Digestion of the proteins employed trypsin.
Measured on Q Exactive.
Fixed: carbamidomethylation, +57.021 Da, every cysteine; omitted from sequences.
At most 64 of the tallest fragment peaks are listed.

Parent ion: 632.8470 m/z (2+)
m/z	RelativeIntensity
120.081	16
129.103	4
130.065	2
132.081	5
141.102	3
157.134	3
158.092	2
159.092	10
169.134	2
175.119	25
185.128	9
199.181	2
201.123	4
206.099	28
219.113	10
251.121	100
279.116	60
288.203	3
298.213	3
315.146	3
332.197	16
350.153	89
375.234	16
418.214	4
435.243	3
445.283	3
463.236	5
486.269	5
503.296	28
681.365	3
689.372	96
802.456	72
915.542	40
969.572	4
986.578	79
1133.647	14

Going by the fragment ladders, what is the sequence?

Neutral mass 1263.679 Da (precursor m/z 632.8470, 2+).

With water plus a proton (19.018) as the starting point, the y ladder from the C-terminus reads:
y1 175.119: +156.101 = R
y2 288.203: +113.084 = L/I
y3 375.234: +87.031 = S
y4 503.296: +128.062 = Q
y5 689.372: +186.076 = W
y6 802.456: +113.084 = L/I
y7 915.542: +113.086 = L/I
y8 986.578: +71.036 = A
y9 1133.647: +147.069 = F
End of the y ladder to MH+: 131.04 = M

b ions in order from the N-terminus, measured from a proton (1.007):
b2 279.116: +278.109 = possibly D + Y, or F + M (order not shown)
b3 350.153: +71.037 = A
b4 463.236: +113.083 = L/I

Match: MFALLWQSLR, calculated mass 1263.680 Da. The steps do not tell L from I, so the letters chosen there are not shown by the ladders.

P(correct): 99%
Ion assignments: 120.081: immonium F; 157.134: int. AL-CO; 158.092: y1-NH3; 159.092: immonium W; 175.119: y1; 185.128: int. AL; 201.123: int. SL; 219.113: int. FA; 251.121: a2; 279.116: b2; 288.203: y2; 298.213: int. ALL; 315.146: int. WQ; 332.197: int. FAL; 350.153: b3; 375.234: y3; 435.243: a4; 445.283: int. FALL; 463.236: b4; 486.269: y4-NH3; 503.296: y4; 689.372: y5; 802.456: y6; 915.542: y7; 986.578: y8; 1133.647: y9